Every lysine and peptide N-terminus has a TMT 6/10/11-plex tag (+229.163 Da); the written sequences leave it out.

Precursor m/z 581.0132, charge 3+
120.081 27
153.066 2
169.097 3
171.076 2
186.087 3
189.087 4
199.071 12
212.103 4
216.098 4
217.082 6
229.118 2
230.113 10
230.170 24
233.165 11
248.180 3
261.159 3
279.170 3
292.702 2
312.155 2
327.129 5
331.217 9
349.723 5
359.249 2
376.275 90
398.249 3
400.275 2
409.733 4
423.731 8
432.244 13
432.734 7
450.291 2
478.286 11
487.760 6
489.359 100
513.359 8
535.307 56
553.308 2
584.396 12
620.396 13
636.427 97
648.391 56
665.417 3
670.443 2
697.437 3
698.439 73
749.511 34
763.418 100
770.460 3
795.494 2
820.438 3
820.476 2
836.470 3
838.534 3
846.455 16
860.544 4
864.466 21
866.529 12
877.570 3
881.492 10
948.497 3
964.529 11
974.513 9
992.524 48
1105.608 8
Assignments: 376.275 y(1), 489.359 y(2), 636.427 y(3), 749.511 y(4), 877.570 y(5), 331.217 b(1), 478.286 b(2), 535.307 b(3), 648.391 b(4), 763.418 b(5), 864.466 b(6), 992.524 b(7), 1105.608 b(8), 359.249 y(1)-NH3, 860.544 y(5)-NH3, 846.455 b(6)-H2O, 974.513 b(7)-H2O, 450.291 a(2), 620.396 a(4), 836.470 a(6), 964.529 a(7), 189.087 int(DT-CO), 199.071 int(DT-H2O), 212.103 int(TQ-H2O), 217.082 int(DT), 229.118 int(LD), 230.113 int(TQ), 233.165 int(LF-CO), 261.159 int(LF), 120.081 imm F, 230.170 intact tag
Leading candidate: TFGLDTQLFLK
How sure: 99%
Calculated mass: 1740.0228 Da | Precursor mass error: -2.9 ppm | Intensity explained: 78% | Bonds covered: 10 of 10 | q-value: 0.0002 | From protein: Nuclear pore complex protein Nup88 (mbo, Q9GYU8) | Position in protein: 125-135 | Species: Drosophila melanogaster | Observed mass: 1740.018 Da | Order not fixed by the main ion series: none

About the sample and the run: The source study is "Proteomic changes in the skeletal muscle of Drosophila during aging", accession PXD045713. The sample derives from Drosophila melanogaster. Sample details: run type: fraction series; strain: w1118; material: thorax (skeletal muscle), male; mixed conditions: age 1 week and 8 weeks; fraction: 12. Digest: trypsin. MS instrument: Orbitrap Fusion | fragmentation: HCD.